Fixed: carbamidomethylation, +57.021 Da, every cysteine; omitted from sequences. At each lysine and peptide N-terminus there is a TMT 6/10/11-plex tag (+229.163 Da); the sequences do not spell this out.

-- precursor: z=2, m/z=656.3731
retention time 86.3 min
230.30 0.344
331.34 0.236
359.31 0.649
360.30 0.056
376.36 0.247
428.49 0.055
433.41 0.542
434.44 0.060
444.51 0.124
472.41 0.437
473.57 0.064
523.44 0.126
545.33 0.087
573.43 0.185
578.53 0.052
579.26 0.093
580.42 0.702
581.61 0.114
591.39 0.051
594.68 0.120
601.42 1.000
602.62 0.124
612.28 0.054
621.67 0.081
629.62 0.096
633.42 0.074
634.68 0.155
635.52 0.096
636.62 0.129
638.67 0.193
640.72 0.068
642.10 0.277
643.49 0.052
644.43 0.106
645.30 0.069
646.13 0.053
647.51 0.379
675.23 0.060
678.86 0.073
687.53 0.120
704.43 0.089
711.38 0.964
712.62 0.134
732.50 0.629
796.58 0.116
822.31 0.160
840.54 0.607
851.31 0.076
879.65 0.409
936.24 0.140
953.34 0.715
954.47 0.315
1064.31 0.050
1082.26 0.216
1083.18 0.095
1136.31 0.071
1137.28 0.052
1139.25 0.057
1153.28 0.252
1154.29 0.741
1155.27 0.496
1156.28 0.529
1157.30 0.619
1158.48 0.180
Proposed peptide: ELEMFGK
Match confidence: 99%
Mass error: +0.5 ppm; Matched intensity: 50%; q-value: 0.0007; From protein: Inactive tyrosine-protein kinase 7 (PTK7, Q13308); Protein positions: 846-852; Order not shown by the fragments: none
Explained peaks:
  376.36 y1 +K
  433.41 y2 +G
  580.42 y3 +F
  711.38 y4 +M
  840.54 y5 +E
  359.31 b1 +E
  472.41 b2 +L
  601.42 b3 +E
  732.50 b4 +M
  879.65 b5 +F
  331.34 a1
  444.51 a2
  573.43 a3
  704.43 a4
  647.51 precursor-H2O^2+
  360.30 b1 isotope
  434.44 y2 isotope
  473.57 b2 isotope
  581.61 y3 isotope
  602.62 b3 isotope

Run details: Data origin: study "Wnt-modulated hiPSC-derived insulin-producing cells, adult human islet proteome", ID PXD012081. The sample analysed here came from Homo sapiens. Recorded for this sample: run type: fraction series; material: hiPSC-derived pancreatic endocrine cells and adult pancreatic islets (mixed in TMT pool); extract: basic pH reversed-phase peptide fraction. Digestion: trypsin. Instrument: Orbitrap Fusion, CID. Expect fragment mass errors of up to 0.5 m/z.